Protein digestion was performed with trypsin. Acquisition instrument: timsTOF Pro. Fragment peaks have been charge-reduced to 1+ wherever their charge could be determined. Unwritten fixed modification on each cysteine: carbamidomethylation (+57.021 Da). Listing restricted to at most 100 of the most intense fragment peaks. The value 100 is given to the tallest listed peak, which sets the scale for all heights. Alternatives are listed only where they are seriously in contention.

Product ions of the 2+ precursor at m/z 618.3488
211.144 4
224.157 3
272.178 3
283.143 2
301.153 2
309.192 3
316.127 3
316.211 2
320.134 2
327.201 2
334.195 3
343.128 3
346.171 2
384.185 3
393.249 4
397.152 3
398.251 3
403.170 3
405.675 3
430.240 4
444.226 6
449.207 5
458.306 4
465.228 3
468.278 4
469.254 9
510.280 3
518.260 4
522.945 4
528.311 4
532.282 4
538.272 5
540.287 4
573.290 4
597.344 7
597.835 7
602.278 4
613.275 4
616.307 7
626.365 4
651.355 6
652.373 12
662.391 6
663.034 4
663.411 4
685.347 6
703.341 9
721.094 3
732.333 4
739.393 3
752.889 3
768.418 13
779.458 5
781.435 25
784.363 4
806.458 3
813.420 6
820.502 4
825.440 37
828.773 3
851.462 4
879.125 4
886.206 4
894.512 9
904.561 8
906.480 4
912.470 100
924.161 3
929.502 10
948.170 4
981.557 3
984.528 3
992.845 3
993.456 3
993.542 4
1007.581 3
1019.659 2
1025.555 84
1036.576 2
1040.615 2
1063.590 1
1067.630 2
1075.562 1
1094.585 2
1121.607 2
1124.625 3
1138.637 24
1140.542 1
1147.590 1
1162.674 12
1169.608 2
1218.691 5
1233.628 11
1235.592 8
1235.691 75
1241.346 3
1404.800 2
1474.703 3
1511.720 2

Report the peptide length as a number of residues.
Number of residues: 10.

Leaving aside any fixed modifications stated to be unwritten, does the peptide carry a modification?
Negative.

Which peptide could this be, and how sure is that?
PLISGWLFFR
Certainty: 99%
Not ruled out: none in contention

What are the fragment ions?
912.470 (y7); 1025.555 (y8); 1235.691 (precursor); 825.440 (y6); 1138.637 (y9); 768.418 (y5); 469.254 (y3); 444.226 (internal ISGW); 393.249 (b4-H2O); 211.144 (b2); 468.278 (b5); 1121.607 (y9-NH3)

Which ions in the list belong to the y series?
y3, y5, y6, y7, y8 and y9.